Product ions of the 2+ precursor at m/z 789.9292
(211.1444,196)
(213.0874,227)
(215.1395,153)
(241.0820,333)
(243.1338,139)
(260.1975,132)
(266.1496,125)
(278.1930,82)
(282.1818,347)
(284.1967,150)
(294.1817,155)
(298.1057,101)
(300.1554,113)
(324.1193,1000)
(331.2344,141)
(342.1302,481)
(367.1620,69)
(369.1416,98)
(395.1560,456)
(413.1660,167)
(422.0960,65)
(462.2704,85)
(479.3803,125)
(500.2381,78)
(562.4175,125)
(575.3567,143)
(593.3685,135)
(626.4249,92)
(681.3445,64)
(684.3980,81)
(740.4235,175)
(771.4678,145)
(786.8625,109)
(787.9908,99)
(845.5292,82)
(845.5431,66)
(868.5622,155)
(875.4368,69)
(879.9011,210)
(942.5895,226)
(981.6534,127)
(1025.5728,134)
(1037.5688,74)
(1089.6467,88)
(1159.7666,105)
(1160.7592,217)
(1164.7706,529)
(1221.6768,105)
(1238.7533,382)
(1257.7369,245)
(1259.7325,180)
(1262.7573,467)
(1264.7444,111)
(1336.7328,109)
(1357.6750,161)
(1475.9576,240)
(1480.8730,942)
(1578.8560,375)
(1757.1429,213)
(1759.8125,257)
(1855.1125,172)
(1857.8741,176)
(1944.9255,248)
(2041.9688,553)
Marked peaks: 260.1975 is y2 +LK, 331.2344 is y3 +A, 1336.7328 is y12, 243.1338 is b2 +LE, 300.1554 is b3 +G, 500.2381 is b5 +AE, 626.4249 is y6-98, 868.5622 is y8-98, 981.6534 is y9-98, 1238.7533 is y12-98, 684.3980 is y13-98(2+), 1037.5688 is b10-98, 1221.6768 is b12-98, 215.1395 is a2, 1578.8560 is p
Putative IDs: {"LEGAEINKS(ph)LLALK": "90%"}
PTMs: phosphorylation on S9
Mass error: +0.6 ppm
Explained intensity: 17%
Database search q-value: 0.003

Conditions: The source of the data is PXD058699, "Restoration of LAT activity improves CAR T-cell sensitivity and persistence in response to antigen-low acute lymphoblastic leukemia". The origin of the sample is Homo sapiens. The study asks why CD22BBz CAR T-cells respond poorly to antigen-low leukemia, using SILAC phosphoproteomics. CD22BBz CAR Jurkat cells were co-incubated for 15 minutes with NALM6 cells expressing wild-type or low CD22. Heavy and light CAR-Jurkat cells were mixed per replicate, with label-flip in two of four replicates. The proteins had been digested by trypsin. Measurements were performed with Q Exactive HF-X as the instrument. Processing: isotope clusters collapsed and converted to charge 1; other peaks left as measured.